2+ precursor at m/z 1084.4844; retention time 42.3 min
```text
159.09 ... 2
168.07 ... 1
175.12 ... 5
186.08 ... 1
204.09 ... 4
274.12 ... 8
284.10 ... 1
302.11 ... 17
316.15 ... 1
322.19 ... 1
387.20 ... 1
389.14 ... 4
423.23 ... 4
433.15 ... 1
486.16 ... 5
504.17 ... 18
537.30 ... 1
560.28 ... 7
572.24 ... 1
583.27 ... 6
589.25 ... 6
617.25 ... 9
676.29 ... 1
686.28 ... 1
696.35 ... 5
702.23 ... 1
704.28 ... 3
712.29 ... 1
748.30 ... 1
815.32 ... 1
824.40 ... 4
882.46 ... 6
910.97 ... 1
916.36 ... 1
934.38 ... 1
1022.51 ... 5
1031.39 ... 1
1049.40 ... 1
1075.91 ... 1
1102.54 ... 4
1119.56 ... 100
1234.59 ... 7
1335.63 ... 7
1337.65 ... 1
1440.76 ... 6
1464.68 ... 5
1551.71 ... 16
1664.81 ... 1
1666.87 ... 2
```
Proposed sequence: DWSDISETDPPTQLC(+57.02)TFR - very strong, 99%
Modified residues: carbamidomethylation on C15 | Molecular formula: C93H138N24O34S | Calculated mass: 2166.9528 Da | Matched intensity: 87% | Bond coverage: 15 of 17 | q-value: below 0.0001 | From protein: limulus clotting factor C (NEZAVI_LOCUS6137, A0A9P0H5S6) | Residues the ladder does not order: D1-W2, P11-T12
Interpreted peaks:
imm W	159.09
y1	175.12
a2	274.12
b2-H2O	284.10
b2	302.11
int. SDI	316.15
y2	322.19
b3	389.14
y3	423.23
int. SETD	433.15
b4-H2O	486.16
b4	504.17
int. PPTQL	537.30
y9²⁺	560.28
y4	583.27
b5	617.25
a6	676.29
b6-H2O	686.28
y5	696.35
b6	704.28
b7-H2O	815.32
y6	824.40
b8-H2O	916.36
b8	934.38
y8	1022.51
b9-H2O	1031.39
b9	1049.40
y9-NH3	1102.54
y9	1119.56
y10	1234.59
y11	1335.63
y12	1464.68
y13	1551.71
y14	1664.81

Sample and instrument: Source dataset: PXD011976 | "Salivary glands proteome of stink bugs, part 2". Source organism: Nezara viridula. Conditions of this sample: material: salivary glands; sex and stage: mature female; extract: soluble protein extract, trypsin digest. Protease: trypsin. Mass spectrometer: Q Exactive Plus.